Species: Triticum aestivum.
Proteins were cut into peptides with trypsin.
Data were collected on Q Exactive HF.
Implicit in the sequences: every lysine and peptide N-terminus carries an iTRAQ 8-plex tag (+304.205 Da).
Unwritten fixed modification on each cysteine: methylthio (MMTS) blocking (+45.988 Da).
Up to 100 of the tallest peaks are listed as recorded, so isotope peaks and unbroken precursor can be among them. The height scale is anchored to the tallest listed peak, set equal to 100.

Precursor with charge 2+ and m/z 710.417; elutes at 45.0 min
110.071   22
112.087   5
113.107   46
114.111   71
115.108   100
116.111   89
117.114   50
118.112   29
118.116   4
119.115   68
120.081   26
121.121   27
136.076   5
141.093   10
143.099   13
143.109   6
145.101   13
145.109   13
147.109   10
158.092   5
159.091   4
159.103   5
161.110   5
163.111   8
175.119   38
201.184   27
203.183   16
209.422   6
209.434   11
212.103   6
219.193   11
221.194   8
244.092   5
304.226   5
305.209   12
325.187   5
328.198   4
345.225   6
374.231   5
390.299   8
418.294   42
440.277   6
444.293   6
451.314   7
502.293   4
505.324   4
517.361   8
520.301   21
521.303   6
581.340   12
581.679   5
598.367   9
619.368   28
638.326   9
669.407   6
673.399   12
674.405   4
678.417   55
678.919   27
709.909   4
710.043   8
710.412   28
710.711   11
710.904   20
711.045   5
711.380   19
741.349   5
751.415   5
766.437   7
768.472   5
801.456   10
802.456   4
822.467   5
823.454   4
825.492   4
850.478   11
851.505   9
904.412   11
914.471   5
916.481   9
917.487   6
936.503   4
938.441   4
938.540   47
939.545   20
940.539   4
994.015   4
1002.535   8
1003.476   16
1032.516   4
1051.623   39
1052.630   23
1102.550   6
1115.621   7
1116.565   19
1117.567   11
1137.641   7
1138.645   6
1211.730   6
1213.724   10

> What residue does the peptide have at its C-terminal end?
Arginine [R].

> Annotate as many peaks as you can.
y1 at 175.119, y5 at 598.367, y6 at 669.407, y7 at 768.472, y9 at 1002.535, b1 at 418.294, b2 at 505.324, b5 at 822.467, y1-NH3 at 158.092, y5-NH3 at 581.340, y8-CH4SO at 851.505, y9-CH4SO at 938.540, a1 at 390.299, prec-CH4SO++ at 678.417, imm. R-NH3 at 112.087, tag reporter at 113.107, tag reporter at 114.111, tag reporter at 115.108, tag reporter at 116.111, tag reporter at 117.114, tag reporter at 118.112, tag reporter at 118.116, tag reporter at 119.115, tag reporter at 121.121, prec-CH4SO++ M+1 at 678.919, y9-CH4SO M+1 at 939.545

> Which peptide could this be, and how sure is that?
ISM[+15.9949]VAPNLVR
ID confidence: 99%